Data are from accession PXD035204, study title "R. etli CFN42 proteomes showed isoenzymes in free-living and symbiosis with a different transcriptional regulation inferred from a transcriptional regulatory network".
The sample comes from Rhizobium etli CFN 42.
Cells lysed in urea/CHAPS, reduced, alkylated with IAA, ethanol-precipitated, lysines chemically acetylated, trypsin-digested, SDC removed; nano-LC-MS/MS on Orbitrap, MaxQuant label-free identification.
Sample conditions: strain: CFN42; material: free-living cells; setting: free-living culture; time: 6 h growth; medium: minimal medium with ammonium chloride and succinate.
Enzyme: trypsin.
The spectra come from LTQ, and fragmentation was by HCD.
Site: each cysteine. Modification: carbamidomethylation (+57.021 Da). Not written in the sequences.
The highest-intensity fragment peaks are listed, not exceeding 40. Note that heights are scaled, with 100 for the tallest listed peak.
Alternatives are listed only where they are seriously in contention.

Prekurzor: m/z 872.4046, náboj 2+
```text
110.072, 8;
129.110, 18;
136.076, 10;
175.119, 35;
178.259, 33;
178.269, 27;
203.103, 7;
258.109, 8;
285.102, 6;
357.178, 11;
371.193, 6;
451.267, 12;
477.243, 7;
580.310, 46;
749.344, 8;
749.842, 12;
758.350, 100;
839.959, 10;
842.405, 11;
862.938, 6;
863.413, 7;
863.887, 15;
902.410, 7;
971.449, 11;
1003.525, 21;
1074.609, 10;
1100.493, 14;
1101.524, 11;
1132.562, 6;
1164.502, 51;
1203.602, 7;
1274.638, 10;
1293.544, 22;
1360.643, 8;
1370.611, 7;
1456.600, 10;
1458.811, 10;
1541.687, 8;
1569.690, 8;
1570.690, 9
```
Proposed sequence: LDQMREEFDEYLR
Assignment confidence: 0.99
Mods: none
Chemical formula: C75H114N20O26S
Precursor mass error: +0.7 ppm
Intensity explained: 64%
Bonds covered: 9 of 12
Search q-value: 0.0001
Protein: Hypothetical conserved protein (RHE_CH00018, Q2KE85)
Explained peaks: 136.076 imm Y, 175.119 y1, 357.178 b3, 451.267 y3, 580.310 y4, 749.344 y11-H2O++, 749.842 y11-NH3++, 758.350 y11++, 842.405 y6, 863.887 prec-NH3++, 902.410 b7, 971.449 y7, 1100.493 y8, 1164.502 b9, 1293.544 b10, 1370.611 y10-NH3, 1456.600 b11, 1541.687 a12, 1569.690 b12, 1570.690 b12 isotope